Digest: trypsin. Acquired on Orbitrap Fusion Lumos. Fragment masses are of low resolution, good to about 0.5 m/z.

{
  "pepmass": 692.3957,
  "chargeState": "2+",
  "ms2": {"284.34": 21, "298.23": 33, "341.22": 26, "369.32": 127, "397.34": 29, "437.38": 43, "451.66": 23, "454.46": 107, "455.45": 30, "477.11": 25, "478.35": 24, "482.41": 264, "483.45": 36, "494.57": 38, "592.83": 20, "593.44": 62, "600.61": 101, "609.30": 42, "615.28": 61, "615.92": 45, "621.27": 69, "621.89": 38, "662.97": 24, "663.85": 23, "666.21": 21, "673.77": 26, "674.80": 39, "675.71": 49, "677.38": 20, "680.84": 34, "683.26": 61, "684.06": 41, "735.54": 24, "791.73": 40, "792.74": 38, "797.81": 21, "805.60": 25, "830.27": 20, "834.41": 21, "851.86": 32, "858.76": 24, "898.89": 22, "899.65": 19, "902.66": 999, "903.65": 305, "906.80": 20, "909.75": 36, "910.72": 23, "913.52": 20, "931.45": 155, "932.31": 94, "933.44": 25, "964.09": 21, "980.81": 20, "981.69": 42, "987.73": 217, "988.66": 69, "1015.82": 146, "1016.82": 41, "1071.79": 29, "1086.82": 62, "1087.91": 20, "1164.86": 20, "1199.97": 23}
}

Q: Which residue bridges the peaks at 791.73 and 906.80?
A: The difference is 115.07, which corresponds to aspartate (D), residue mass 115.03.

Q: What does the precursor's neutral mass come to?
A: First m/z − 1.00728, then × 2: 1382.777 Da.

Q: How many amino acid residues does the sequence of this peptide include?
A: Residue count: 13.

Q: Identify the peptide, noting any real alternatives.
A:
#1 LALALPLVDSSER - 99%

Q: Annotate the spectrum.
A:
| m/z | ion |
|---|---|
| 902.66 | y8 |
| 903.65 | y8 M+1 |
| 482.41 | b5 |
| 1015.82 | y9 |
| 369.32 | b4 |
| 454.46 | a5 |
| 600.61 | y11^2+ |
| 593.44 | y5 |
| 1086.82 | y10 |
| 1016.82 | y9 M+1 |
| 791.73 | b8 |
| 483.45 | b5 M+1 |
| 298.23 | b3 |
| 805.60 | y7 |
| 1199.97 | y11 |
| 1087.91 | y10 M+1 |
| 906.80 | b9 |

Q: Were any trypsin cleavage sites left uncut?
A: It has none.